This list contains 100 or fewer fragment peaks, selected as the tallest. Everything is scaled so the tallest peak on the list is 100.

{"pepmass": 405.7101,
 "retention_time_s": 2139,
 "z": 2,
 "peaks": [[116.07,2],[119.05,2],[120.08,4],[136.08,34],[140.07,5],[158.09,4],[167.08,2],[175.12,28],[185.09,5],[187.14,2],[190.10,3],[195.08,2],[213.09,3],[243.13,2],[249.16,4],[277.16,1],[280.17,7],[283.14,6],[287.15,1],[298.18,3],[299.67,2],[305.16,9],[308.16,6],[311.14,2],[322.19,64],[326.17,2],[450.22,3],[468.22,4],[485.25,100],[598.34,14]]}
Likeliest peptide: [Gln->pyro-Glu]-QTIYFR
Chance of being right: 95%
Other candidates: -
Monoisotopic mass: 809.4072 Da
Precursor error: -1.9 ppm
Intensity explained: 91%
Observed mass: 809.406 Da
Fragment ions: 175.12 (y1) | 322.19 (y2) | 485.25 (y3) | 598.34 (y4) | 299.67 (y4^2) | 213.09 (b2) | 326.17 (b3) | 158.09 (y1-NH3) | 305.16 (y2-NH3) | 468.22 (y3-NH3) | 195.08 (b2-H2O) | 308.16 (b3-H2O) | 185.09 (a2) | 298.18 (a3) | 249.16 (int IY-CO) | 277.16 (int IY) | 283.14 (int YF-CO) | 311.14 (int YF) | 120.08 (Imm-F) | 136.08 (Imm-Y)

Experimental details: The sample material stems from Homo sapiens. Cleavage enzyme: trypsin. Acquired with HCD fragmentation.